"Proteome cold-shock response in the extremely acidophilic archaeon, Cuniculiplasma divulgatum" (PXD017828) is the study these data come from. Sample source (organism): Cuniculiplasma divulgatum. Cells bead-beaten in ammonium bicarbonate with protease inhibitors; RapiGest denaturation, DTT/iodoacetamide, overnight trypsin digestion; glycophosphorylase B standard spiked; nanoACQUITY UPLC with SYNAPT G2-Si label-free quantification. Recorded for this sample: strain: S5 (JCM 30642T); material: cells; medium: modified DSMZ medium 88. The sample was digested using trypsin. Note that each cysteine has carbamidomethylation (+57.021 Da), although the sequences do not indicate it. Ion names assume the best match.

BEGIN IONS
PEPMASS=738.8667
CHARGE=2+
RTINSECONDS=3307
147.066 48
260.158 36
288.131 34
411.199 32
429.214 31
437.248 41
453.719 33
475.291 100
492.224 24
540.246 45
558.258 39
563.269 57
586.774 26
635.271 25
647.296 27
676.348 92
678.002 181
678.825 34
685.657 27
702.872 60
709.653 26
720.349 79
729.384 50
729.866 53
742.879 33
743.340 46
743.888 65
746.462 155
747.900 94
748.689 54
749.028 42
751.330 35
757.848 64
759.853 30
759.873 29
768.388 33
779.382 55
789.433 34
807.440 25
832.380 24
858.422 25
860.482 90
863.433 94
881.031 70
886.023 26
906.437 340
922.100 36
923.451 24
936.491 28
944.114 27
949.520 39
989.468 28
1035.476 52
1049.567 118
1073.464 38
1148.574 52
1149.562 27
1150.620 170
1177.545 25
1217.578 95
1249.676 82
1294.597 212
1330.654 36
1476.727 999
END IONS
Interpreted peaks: 260.16: y2; 858.42: b8; 989.47: b9; 1217.58: b11; 1330.65: b12; 729.87: p-H2O²⁺; 1476.73: p
Matches:
1) TKVEN[+0.9840]GDIMVELQ: 0.25
2) none of these: 0.75
Observed mass: 1475.719 Da